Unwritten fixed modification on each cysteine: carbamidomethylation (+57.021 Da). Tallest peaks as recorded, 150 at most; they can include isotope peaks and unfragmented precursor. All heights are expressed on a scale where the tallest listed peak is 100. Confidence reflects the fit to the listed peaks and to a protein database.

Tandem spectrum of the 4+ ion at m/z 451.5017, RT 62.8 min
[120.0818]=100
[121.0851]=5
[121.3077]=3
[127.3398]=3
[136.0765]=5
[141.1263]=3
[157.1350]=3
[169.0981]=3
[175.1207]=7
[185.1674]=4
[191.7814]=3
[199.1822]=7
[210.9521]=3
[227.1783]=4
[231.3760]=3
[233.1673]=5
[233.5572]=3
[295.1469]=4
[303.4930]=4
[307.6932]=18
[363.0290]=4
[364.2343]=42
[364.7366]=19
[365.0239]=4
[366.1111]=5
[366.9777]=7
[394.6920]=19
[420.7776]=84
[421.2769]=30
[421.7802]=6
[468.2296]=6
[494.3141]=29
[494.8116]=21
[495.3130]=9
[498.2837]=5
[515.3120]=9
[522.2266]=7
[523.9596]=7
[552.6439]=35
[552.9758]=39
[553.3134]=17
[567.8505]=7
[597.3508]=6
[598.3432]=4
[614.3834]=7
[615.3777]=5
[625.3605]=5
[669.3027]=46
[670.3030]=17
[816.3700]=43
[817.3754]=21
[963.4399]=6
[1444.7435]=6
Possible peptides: {"FSRYDFFLLVSPRR": 0.99}
PTMs: none
Protein: Interferon-inducible GTPase 5 (IRGC, Q6NXR0)
Organism: Homo sapiens
Residues whose order the peaks leave open: S2-Y4, S11-R13
Labelled peaks:
120.0818 imm F
420.7776 y7^2+
669.3027 b5
816.3700 b6
364.2343 y6^2+
552.9758 y13^3+ isotope
552.6439 y13^3+
421.2769 y7^2+ isotope
494.3141 y8^2+
817.3754 b6 isotope
494.8116 y8^2+ isotope
364.7366 y6^2+ isotope
307.6932 y5^2+
670.3030 b5 isotope
553.3134 y13^3+ 2nd isotope
495.3130 y8^2+ 2nd isotope
515.3120 y4
199.1822 internal LL-CO
614.3834 y5
175.1207 y1
567.8505 y9^2+
421.7802 y7^2+ 2nd isotope
597.3508 y5-NH3
963.4399 b7
121.0851 imm F isotope
136.0765 imm Y
625.3605 y10^2+
498.2837 y4-NH3
295.1469 internal FF
227.1783 internal LL

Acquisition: Sample from Homo sapiens. Method used for fragmentation: HCD.